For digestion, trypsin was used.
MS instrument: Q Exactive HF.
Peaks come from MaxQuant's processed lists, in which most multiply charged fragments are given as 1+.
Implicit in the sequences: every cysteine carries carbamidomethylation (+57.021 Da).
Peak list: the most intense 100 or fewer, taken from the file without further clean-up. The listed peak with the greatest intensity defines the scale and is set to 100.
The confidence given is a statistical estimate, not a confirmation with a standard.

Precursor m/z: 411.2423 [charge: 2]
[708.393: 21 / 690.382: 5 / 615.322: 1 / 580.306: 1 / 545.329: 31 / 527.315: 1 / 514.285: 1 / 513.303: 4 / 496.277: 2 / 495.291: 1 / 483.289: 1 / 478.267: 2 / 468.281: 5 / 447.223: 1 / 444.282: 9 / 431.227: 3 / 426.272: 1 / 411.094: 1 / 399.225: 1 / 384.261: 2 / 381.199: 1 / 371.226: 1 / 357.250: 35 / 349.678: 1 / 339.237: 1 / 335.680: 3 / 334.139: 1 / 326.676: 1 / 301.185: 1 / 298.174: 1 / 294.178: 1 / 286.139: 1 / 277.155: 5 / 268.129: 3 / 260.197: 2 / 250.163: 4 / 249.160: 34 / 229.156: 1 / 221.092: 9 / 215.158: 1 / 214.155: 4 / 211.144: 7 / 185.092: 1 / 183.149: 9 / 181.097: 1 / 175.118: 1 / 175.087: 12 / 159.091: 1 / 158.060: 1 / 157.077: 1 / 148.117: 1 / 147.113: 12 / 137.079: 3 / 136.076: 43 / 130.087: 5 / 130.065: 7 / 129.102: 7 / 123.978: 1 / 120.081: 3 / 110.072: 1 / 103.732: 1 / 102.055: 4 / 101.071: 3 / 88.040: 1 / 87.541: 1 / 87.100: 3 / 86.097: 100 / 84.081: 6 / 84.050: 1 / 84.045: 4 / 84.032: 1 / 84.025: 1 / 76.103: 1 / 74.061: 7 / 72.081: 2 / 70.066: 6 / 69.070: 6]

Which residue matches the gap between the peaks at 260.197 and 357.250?
They sit 97.053 apart, and that matches proline (P) (residue mass 97.053).

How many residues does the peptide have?
The peptide is 7 residues long.

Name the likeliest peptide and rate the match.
{"IYTSPIK": "99%"}

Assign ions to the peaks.
y1 +K	147.113
y2 +I	260.197
y3 +P	357.250
y4 +S	444.282
y5 +T	545.329
y6 +Y	708.393
b2 +IY	277.155
y1-H2O	129.102
y1-NH3	130.087
y3-H2O	339.237
y4-H2O	426.272
y5-H2O	527.315
y6-H2O	690.382
b4-H2O	447.223
a2	249.160
int(PI-CO)	183.149
int(SP)	185.092
int(PI)	211.144
int(TSP-H2O)	268.129
int(TSP)	286.139
int(SPI)	298.174
int(TSPI)	399.225
immonium P	70.066
immonium T	74.061
immonium K-NH3	84.081
immonium L/I	86.097
immonium Y	136.076
immonium L/I M+1	87.100
immonium Y M+1	137.079
y1 M+1	148.117
a2 M+1	250.163